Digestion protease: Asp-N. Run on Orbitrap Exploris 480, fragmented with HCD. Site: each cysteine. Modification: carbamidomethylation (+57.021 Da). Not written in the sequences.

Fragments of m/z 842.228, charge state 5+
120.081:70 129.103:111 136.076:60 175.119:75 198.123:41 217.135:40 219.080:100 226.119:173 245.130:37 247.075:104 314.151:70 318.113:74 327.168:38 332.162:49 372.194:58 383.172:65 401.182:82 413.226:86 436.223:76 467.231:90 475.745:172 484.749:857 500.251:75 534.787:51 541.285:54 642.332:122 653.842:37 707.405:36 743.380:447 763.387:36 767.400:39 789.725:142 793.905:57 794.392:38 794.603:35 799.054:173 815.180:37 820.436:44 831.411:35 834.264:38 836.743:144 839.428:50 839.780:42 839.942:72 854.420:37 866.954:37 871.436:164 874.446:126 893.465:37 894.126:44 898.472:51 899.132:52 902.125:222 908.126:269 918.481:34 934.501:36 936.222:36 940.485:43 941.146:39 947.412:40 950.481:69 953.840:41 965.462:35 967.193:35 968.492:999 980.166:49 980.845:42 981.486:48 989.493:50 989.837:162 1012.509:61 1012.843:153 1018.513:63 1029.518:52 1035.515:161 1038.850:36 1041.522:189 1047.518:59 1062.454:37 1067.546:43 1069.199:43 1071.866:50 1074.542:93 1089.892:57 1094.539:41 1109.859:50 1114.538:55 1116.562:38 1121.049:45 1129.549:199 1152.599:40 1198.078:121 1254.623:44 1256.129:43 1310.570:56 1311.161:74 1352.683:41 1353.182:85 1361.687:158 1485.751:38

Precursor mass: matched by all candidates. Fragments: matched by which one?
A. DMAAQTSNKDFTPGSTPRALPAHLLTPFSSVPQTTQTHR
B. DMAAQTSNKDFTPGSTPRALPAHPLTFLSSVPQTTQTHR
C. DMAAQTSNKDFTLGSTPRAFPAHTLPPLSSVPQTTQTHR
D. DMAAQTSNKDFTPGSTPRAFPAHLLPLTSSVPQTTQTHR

A; DMAAQTSNKDFTPGSTPRALPAHLLTPFSSVPQTTQTHR. b and y ions matched in the spectrum: 29 for A, 23 for B, 19 for C and 19 for D.

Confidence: secure
Matched peaks: y(1) 175.119, y(3) 413.226, y(4) 541.285, y(5) 642.332, y(6) 743.380, y(6)++ 372.194, y(7) 871.436, y(7)++ 436.223, y(8) 968.492, y(8)++ 484.749, y(13) 1485.751, y(14)++ 793.905, b(2) 247.075, b(3) 318.113, b(10) 1062.454, b(12) 1310.570, b(22)++ 1129.549, b(23)++ 1198.078, b(23)+++ 799.054, b(24)++ 1254.623, b(24)+++ 836.743, b(25)++ 1311.161, b(25)+++ 874.446, b(26)++ 1361.687, b(26)+++ 908.126, b(27)+++ 940.485, b(28)+++ 989.493, b(29)+++ 1018.513, b(30)+++ 1047.518, y(7)-NH3 854.420, y(8)-H2O 950.481, y(8)-H2O++ 475.745, y(16)-NH3++ 898.472, b(26)-H2O++ 1352.683, b(26)-NH3++ 1353.182, a(2) 219.080, internal PQ-CO 198.123, internal PF-CO 217.135, internal PQ 226.119, internal PF 245.130, internal PFS-H2O 314.151, internal PQT 327.168, internal PFS 332.162, immonium F 120.081